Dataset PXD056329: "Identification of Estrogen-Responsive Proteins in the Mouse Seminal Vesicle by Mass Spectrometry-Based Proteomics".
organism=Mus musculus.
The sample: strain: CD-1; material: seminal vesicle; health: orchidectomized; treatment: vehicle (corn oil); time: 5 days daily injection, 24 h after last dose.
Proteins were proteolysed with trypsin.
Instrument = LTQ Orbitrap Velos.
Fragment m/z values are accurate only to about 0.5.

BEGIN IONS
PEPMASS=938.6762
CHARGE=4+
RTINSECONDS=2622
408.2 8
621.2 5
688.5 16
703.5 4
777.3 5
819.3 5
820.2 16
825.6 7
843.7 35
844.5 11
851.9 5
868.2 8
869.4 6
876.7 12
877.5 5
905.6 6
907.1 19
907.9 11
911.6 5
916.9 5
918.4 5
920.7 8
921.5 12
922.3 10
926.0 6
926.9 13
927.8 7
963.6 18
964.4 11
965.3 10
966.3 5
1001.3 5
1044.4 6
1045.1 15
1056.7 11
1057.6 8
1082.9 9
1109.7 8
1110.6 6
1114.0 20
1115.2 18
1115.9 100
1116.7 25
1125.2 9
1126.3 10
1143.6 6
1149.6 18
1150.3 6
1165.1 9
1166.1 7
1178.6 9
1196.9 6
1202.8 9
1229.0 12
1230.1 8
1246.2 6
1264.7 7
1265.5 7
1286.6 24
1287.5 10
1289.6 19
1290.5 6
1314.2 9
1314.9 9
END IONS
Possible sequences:
  DM[+15.9949]TNGSC[+57.0215]KPVNTFVHEPLADVQAVC[+57.0215]SQENVTC[+57.0215]K [fairly confident, 85%]
Modified residues: oxidation on M2, carbamidomethylation on C7, carbamidomethylation on C25 and carbamidomethylation on C32 | Theoretical neutral mass: 3750.6746 Da | Precursor error: +0.3 ppm | Matched intensity: 29% | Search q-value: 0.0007 | Measured neutral mass: 3750.676 Da | Order not shown by the fragments: D1-P17, L18-A19, D20-V21, C25-E28, N29-V30, T31-C32
Peak labels: b20^2 or b30^3 = 1115.9 | b23^3 = 843.7 | b22^2 = 1229.0 | b24^3 = 876.7 | b32^3 = 1202.8 | b21^2 = 1165.1 | b24^2 = 1314.2 | y3 = 408.2 | b23^2 = 1264.7 | y5 = 621.2 | y16^2 = 911.6 | y14^2 = 819.3